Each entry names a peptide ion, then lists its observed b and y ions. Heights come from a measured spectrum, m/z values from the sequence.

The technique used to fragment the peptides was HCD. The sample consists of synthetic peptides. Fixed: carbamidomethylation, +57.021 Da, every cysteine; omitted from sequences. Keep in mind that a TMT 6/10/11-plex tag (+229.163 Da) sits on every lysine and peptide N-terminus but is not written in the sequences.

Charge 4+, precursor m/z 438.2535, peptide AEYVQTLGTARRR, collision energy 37
820.440 <10> (b5) / 692.382 <160> (b4) / 593.313 <880> (b3) / 579.347 <120> (y10 2+) /
529.812 <310> (y9 2+) / 465.783 <290> (y8 2+) / 430.250 <1000> (b2) / 415.259 <140> (y7 2+) /
358.717 <140> (y6 2+) / 331.220 <20> (y2) / 330.207 <10> (y5 2+) / 301.207 <150> (b1) /
277.175 <20> (y7 3+) / 175.119 <370> (y1)

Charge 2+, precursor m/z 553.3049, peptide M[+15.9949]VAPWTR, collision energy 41
830.443 <20> (b5) / 729.404 <390> (y6) / 630.336 <270> (y5) / 559.299 <330> (y4) /
547.311 <220> (b3) / 476.274 <170> (b2) / 462.246 <30> (y3) / 377.206 <130> (b1) /
280.153 <10> (y4 2+) / 276.167 <120> (y2) / 175.119 <1000> (y1)

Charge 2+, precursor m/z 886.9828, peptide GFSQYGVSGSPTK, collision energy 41
1339.706 <20> (y11) / 1199.589 <80> (b10) / 1124.615 <90> (y9) / 1112.557 <140> (b9) /
1055.536 <140> (b8) / 968.504 <250> (b7) / 961.552 <210> (y8) / 904.530 <70> (y7) /
869.435 <770> (b6) / 812.414 <390> (b5) / 805.462 <390> (y6) / 718.430 <250> (y5) /
661.408 <180> (y4) / 649.351 <910> (b4) / 574.376 <1000> (y3) / 521.292 <570> (b3) /
477.323 <140> (y2) / 434.260 <550> (b2) / 376.276 <700> (y1) / 287.192 <610> (b1)

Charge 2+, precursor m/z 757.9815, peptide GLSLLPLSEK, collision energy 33
1228.771 <20> (y9) / 1139.687 <40> (b9) / 1115.687 <70> (y8) / 1028.655 <50> (y7) /
1010.645 <20> (b8) / 923.613 <50> (b7) / 915.571 <150> (y6) / 810.529 <10> (b6) /
802.487 <1000> (y5) / 713.476 <780> (b5) / 705.434 <40> (y4) / 600.392 <450> (b4) /
592.350 <140> (y3) / 505.318 <70> (y2) / 487.308 <210> (b3) / 401.747 <20> (y5 2+) /
400.276 <180> (b2) / 376.276 <220> (y1) / 287.192 <90> (b1)

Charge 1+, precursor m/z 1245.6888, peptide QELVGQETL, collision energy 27
1114.594 <290> (b8) / 1013.547 <510> (b7) / 888.467 <20> (y8) / 884.504 <410> (b6) /
759.425 <10> (y7) / 756.445 <220> (b5) / 699.424 <1000> (b4) / 646.341 <20> (y6) /
600.355 <590> (b3) / 547.272 <10> (y5) / 487.271 <340> (b2) / 358.229 <160> (b1)

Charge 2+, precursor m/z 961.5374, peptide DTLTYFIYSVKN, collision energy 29
1577.878 <90> (y11) / 1476.830 <30> (y10) / 1363.746 <130> (y9) / 1333.688 <70> (b9) /
1262.698 <140> (y8) / 1246.656 <140> (b8) / 1099.635 <240> (y7) / 1083.592 <300> (b7) /
970.508 <370> (b6) / 895.511 <1000> (b11 2+) / 839.482 <340> (y5) / 823.440 <270> (b5) /
676.419 <260> (y4) / 660.377 <300> (b4) / 589.387 <90> (y3) / 559.329 <270> (b3) /
490.319 <280> (y2) / 446.245 <200> (b2) / 345.197 <420> (b1) / 133.061 <20> (y1)